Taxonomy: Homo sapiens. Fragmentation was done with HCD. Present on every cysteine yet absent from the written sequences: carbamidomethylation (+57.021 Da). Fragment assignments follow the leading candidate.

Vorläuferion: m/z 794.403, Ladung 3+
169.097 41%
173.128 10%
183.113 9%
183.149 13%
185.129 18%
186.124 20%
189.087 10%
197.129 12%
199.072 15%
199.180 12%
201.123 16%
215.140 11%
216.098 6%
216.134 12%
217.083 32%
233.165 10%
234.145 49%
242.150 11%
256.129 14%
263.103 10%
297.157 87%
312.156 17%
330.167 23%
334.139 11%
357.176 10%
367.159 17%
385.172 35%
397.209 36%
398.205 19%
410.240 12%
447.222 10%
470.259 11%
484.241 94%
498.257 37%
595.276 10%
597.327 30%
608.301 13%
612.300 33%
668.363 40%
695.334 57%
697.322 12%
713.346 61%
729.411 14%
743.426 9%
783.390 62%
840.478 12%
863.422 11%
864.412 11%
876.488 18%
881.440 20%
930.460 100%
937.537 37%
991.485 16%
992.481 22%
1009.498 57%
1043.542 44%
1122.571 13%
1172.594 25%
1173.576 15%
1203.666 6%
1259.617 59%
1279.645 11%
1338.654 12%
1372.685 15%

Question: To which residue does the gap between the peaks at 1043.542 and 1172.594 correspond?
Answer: The step is 129.052; glutamate (E) has residue mass 129.043 and matches it.

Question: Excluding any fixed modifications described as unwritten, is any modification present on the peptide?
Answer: No modifications to list.

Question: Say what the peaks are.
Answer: 234.15 is y2 | 397.21 is y3 | 484.24 is y4 | 597.33 is y5 | 668.36 is y6 | 783.39 is y7 | 930.46 is y8 | 1043.54 is y9 | 1172.59 is y10 | 1259.62 is y11 | 169.10 is b2 | 256.13 is b3 | 385.17 is b4 | 498.26 is b5 | 612.30 is b6 | 713.35 is b7 | 881.44 is b9 | 1009.50 is b10 | 1122.57 is b11 | 1338.65 is b13 | 216.13 is y2-H2O | 367.16 is b4-H2O | 595.28 is b6-NH3 | 695.33 is b7-H2O | 863.42 is b9-H2O | 864.41 is b9-NH3 | 991.49 is b10-H2O | 357.18 is a4 | 470.26 is a5 | 173.13 is int IS-CO | 183.11 is int IS-H2O | 185.13 is int AI | 189.09 is int SE-CO | 199.07 is int SE-H2O | 201.12 is int IS | 216.10 is int NT | 217.08 is int SE | 242.15 is int QI | 263.10 is int FD | 297.16 is int PAQ | 312.16 is int SEI-H2O | 330.17 is int SEI | 334.14 is int FDA | 398.21 is int TPAQ | 410.24 is int PAQI | 447.22 is int LFDA

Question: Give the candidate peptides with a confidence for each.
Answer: PASEINTPAQISELFDAISYSK, probability 0.99

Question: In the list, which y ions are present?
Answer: y2, y3, y4, y5, y6, y7, y8, y9, y10 and y11.

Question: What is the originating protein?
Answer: Aminopeptidase N (ANPEP, P15144), residues 458 to 479.